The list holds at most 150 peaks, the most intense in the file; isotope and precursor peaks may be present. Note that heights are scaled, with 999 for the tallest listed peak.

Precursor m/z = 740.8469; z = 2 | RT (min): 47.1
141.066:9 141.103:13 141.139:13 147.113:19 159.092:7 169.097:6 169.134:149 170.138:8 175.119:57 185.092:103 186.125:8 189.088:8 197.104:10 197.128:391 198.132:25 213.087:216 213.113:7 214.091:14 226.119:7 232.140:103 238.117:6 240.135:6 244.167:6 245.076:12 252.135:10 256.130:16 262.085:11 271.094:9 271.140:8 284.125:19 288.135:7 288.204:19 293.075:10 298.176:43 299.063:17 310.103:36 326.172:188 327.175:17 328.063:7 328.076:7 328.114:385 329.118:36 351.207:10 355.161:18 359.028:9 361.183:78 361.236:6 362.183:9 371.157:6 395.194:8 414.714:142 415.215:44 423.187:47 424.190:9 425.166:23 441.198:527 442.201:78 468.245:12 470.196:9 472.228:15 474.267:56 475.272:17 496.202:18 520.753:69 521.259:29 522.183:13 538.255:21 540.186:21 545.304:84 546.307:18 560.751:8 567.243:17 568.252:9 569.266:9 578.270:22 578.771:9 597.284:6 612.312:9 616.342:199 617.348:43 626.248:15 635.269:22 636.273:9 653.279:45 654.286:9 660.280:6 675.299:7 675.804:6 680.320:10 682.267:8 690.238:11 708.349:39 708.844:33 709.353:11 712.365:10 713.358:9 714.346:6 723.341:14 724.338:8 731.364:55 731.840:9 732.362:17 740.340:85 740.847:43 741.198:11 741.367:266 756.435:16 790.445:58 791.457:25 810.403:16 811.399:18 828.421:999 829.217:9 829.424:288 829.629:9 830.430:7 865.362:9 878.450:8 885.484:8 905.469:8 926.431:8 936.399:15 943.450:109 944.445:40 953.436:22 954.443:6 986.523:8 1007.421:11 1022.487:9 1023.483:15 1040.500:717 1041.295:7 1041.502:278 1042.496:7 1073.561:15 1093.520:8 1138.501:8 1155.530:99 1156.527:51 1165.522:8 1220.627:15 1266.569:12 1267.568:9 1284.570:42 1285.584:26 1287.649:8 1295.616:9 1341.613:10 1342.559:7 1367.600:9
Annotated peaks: 828.421: y8, 1040.500: y10, 441.198: b4, 197.128: b2, 328.114: int(DPD), 829.424: y8 iso1, 1041.502: y10 iso1, 213.087: int(DP), 616.342: y6, 326.172: b3, 169.134: a2, 414.714: y8++, 943.450: y9, 185.092: int(DP-CO), 232.140: y2, 1155.530: y11, 545.304: y5, 442.201: b4 iso1, 361.183: y3, 520.753: y10++, 175.119: y1, 474.267: y4, 731.364: y7, 1156.527: y11 iso1, 423.187: b4-H2O, 653.279: b6, 415.215: y8++ iso1, 298.176: a3, 617.348: y6 iso1, 740.847: prec++, 1284.570: y12, 944.445: y9 iso1, 329.118: int(DPD) iso1, 521.259: y10++ iso1, 1285.584: y12 iso1, 198.132: b2 iso1, 425.166: int(DPDP), 635.269: b6-H2O, 578.270: y11++, 538.255: b5, 284.125: int(PDA), 355.161: int(PDAA), 811.399: y8-NH3, 546.307: y5 iso1, 496.202: int(PDPDA), 567.243: int(PDPDAA), 475.272: y4 iso1, 327.175: b3 iso1, 732.362: y7 iso1, 810.403: y8-H2O, 1023.483: y10-NH3, 936.399: b9, 472.228: y9++, 214.091: int(DP) iso1, 468.245: int(PDAAI), 245.076: int(ED), 1266.569: y12-H2O, 713.358: y7-H2O, 569.266: y11-H2O++, 1267.568: y12-H2O iso1, 731.840: prec-H2O++, 424.190: b4-H2O iso1, 654.286: b6 iso1, 865.362: b8, 636.273: b6-H2O iso1, 578.771: y11++ iso1, 1022.487: y10-H2O, 170.138: a2 iso1, 1138.501: y11-NH3, 830.430: y8 iso2, 597.284: int(PDAAIE), 714.346: y7-NH3
Best hit: (+26.02)-LGEDPDPDAAIEGR
Conf.: high, 85%
Close rivals: -
Monoisotopic mass: 1479.6842 Da
Backbone bonds with an ion: 12 of 13
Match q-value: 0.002
From protein: Prothrombin (F2, P00735)
Species: Bos taurus
Observed mass: 1479.679 Da
Order not shown by the fragments: L1-G2

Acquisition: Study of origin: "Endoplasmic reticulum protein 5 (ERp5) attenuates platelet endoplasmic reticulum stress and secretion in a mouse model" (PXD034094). The biological material was derived from Mus musculus. The study asks how loss of the intracellular protein disulphide isomerase ERp5 (Pdia6) affects platelet ER stress and secretion, using mice with a platelet-specific ERp5 knockout (Pf4Cre+/ERp5fl/fl) and wild-type controls. Platelet lysates and thrombin-activated releasates were profiled by label-free proteomics. Conditions of this sample: genotype: wild type; material: platelet releasate; treatment: thrombin 0.5 U/ml; time: 5 min; sex: male. Digestion of the proteins employed trypsin. The spectra come from Q Exactive HF, and fragmentation was by HCD.